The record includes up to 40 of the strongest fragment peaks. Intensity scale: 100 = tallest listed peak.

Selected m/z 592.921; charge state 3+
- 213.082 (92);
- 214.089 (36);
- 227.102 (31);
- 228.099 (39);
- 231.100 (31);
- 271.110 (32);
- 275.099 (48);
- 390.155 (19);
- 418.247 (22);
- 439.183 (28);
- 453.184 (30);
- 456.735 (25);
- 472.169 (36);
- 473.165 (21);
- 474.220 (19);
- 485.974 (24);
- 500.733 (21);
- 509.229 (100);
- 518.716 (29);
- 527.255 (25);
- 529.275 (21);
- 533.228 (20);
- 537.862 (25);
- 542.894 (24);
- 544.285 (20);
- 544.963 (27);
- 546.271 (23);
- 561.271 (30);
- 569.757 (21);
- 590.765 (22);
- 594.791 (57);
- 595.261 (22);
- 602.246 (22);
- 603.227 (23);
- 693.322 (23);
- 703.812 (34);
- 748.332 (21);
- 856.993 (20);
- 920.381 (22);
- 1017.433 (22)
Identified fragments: y10++ (509.23); y13++ (703.81); y4 (418.25); y11++ (590.77); y5-NH3 (529.28)
Candidates: {"GTPDPEYPGDSDQSGVR": "high, 90%"}
Precursor neutral mass: 1775.741 Da

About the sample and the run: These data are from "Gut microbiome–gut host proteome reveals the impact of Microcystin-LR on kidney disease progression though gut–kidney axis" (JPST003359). Sample conditions: treatment: microcystin-LR. Proteolysis was carried out with trypsin.